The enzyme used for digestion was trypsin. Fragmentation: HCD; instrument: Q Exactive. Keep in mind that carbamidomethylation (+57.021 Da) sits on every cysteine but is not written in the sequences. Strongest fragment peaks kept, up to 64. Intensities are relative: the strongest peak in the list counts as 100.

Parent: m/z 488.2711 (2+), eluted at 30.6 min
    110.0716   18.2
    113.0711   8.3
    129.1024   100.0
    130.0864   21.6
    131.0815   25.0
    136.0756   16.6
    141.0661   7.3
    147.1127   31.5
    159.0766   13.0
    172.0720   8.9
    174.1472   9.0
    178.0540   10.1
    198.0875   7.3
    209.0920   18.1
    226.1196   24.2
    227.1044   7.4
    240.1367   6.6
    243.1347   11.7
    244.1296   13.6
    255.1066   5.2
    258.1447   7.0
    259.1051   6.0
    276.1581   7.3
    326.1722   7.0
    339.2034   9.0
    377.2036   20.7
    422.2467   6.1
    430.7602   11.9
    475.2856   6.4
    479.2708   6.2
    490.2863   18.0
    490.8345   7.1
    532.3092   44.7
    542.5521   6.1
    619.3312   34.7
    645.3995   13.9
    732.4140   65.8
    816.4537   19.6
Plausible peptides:
* DKLELTEK, probability 0.99
Modifications: none; Calculated mass: 974.5284 Da; Share of listed intensity explained: 60%; Bonds covered: 7 of 7; Measured neutral mass: 974.528 Da; Residues whose order the peaks leave open: none
Assignments:
mz,ion
129.10,y1-H2O
130.09,y1-NH3
147.11,y1
226.12,b2-H2O
227.10,b2-NH3
243.13,int. LE
244.13,b2
258.14,y2-H2O
276.16,y2
339.20,b3-H2O
377.20,y3
422.25,y7-NH3²⁺
430.76,y7²⁺
479.27,parent-H2O²⁺
490.29,y4
619.33,y5
732.41,y6